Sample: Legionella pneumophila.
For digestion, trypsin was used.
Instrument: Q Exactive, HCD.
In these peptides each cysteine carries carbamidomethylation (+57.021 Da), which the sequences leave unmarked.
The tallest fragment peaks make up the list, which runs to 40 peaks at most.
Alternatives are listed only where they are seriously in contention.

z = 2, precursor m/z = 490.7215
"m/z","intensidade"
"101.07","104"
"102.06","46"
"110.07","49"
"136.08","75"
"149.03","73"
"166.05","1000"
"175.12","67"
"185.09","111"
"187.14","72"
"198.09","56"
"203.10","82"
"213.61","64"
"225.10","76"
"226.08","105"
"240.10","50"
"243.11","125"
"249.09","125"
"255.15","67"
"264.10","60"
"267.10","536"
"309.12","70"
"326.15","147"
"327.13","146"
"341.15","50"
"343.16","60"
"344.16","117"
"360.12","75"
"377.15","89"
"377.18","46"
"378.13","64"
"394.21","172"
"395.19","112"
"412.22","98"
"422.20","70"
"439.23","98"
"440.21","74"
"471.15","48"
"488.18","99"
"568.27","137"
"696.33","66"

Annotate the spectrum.
166.05  y1
267.10  y2
243.11  b2
344.16  b3
203.10  y2-CH4SO
249.09  y2-H2O
377.15  y3-H2O
378.13  y3-NH3
225.10  b2-H2O
226.08  b2-NH3
326.15  b3-H2O
327.13  b3-NH3
439.23  b4-H2O
440.21  b4-NH3
568.27  b5-H2O
696.33  b6-H2O
101.07  a1
102.06  imm(E)

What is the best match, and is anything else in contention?
QNTIEQTM[+15.9949]
Probability correct: 99%
Could also be: none found

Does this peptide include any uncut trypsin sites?
Zero missed sites.

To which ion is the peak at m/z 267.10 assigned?
The ion y2 gives the peak at m/z 267.10; it corresponds to the last 2 residues (TM), charge 1+.

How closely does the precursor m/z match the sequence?
The error is +0.4 ppm relative to the theoretical m/z of 490.7213.

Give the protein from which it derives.
Protein translocase subunit SecD (secD, A0A128WSD9), residues 224 to 231.